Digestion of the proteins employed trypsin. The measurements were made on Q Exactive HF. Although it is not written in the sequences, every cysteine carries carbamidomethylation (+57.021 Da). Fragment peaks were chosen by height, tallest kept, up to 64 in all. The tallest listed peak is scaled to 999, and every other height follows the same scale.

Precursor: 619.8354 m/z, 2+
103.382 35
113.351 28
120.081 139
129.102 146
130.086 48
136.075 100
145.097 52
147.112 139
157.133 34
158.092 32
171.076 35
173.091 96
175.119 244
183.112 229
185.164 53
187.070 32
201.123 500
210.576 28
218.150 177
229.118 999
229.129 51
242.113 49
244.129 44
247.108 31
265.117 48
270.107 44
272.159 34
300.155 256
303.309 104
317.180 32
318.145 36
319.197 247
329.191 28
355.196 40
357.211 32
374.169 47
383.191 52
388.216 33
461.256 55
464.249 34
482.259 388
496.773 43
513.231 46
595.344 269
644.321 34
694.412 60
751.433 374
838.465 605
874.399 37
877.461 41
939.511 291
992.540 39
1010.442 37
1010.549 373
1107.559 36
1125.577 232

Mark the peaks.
{"b2+": 229.118, "y8+": 838.465, "a2+": 201.123, "y4+": 482.259, "y7+": 751.433, "y10+": 1010.549, "y9+": 939.511, "y5+": 595.344, "b3+": 300.155, "y3+": 319.197, "y11+": 1125.577, "y2+": 218.150, "y1-H2O+": 129.102, "y1+": 147.112, "imm(Y)": 136.075, "int. AT": 173.091, "y6+": 694.412, "y9-H2O++": 461.256, "b4-H2O+": 383.191, "int. AT-CO": 145.097, "y1-NH3+": 130.086, "int. YT": 265.117, "int. SGV": 244.129, "y10-H2O++": 496.773, "y10-H2O+": 992.540, "y11-H2O+": 1107.559, "y4-H2O+": 464.249, "a3+": 272.159, "b7+": 644.321, "int. SGVI": 357.211, "int. N(+0.98)A": 187.070, "int. YT-H2O": 247.108}

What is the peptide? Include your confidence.
1) LN(+0.98)ATSGVIYTAK | confident, 99%

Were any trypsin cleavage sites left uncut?
Count: 0.